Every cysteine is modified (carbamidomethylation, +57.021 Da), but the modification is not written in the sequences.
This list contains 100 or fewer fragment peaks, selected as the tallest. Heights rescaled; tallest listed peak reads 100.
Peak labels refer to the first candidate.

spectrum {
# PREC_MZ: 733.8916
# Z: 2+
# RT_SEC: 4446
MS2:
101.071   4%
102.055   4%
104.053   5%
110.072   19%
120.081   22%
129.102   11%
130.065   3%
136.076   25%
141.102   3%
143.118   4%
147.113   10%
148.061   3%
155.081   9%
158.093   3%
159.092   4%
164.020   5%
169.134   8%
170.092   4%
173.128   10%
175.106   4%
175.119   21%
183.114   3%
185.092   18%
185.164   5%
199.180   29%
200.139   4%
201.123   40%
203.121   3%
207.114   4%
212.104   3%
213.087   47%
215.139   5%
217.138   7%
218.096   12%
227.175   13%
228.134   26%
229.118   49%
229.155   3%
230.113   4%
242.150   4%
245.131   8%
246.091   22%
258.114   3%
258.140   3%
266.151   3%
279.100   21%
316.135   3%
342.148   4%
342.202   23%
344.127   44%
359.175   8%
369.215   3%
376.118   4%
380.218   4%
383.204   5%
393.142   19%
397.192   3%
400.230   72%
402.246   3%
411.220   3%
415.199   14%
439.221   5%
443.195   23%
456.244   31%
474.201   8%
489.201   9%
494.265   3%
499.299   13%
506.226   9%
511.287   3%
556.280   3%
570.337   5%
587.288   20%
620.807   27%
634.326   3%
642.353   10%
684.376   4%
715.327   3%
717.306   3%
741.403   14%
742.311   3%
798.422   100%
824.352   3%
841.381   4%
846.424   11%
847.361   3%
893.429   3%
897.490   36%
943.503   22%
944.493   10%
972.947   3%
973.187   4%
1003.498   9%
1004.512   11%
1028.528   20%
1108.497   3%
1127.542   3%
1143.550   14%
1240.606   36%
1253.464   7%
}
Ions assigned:
ion	m/z
y_1	175.119
y_3	400.230
y_4	499.299
y_5	570.337
y_6	684.376
y_7	741.403
y_8	798.422
y_9	897.490
y_10	1028.528
y_11	1143.550
y_12	1240.606
y_12(2+)	620.807
b_2	227.175
y_1-17	158.093
y_3-17	383.204
a_2	199.180
int. PDM	344.127
int. PDMV	443.195
immonium Q	101.071
immonium M	104.053
Top candidate: ILPDMVGGNAVPQR, 99%
PTMs: none | Molecular formula: C63H107N19O19S | Theoretical neutral mass: 1465.7711 Da | Error: -1.7 ppm | Organism: Homo sapiens

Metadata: The material is from Homo sapiens. Fragmentation = HCD.